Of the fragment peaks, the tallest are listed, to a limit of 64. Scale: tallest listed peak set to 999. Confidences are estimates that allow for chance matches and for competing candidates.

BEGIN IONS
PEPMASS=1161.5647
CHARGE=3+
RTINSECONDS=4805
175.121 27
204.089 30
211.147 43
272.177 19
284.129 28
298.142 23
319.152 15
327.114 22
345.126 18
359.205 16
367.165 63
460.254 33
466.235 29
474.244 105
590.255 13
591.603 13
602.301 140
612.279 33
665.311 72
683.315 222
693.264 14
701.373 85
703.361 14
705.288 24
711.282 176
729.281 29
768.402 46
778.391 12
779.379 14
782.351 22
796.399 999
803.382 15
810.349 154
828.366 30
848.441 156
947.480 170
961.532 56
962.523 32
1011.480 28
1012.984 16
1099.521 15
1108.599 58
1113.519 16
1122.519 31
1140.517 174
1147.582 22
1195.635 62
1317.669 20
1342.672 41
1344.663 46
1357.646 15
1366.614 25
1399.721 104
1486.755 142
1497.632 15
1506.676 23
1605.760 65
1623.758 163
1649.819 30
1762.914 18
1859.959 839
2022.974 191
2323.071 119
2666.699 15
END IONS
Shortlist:
1) (cam)-HSQTTAIPSC(cam)PEGTVPLYSGFSFLFVQGNQR	toss-up, 45%
2) H(cam)SQTTAIPSC(cam)PEGTVPLYSGFSFLFVQGNQR	long shot, 20%
3) other	long shot, 35%
Matched peaks, assuming the first: 175.121 = y(1), 211.147 = int IP, 284.129 = int PEG, 327.114 = int PSC(cam)-H2O, 345.126 = int PSC(cam), 474.244 = y(4), 602.301 = y(5), 612.279 = b(5), 665.311 = b(6)-H2O, 683.315 = b(6), 701.373 = y(6), 768.402 = a(7), 778.391 = b(7)-H2O, 779.379 = b(7)-NH3, 796.399 = b(7), 803.382 = b(15)-H2O^2, 848.441 = y(7), 961.532 = y(8), 1108.599 = y(9), 1140.517 = b(10), 1195.635 = y(10), 1366.614 = b(12), 1399.721 = y(12), 1486.755 = y(13), 1506.676 = b(14)-H2O, 1623.758 = b(15), 1649.819 = y(14), 1762.914 = y(15), 1859.959 = y(16)

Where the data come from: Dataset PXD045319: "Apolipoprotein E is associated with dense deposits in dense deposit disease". Sample source (organism): Homo sapiens. Conditions of this sample: material: laser-microdissected glomeruli (FFPE kidney biopsy); clinical group: C3 glomerulonephritis. Protease: trypsin.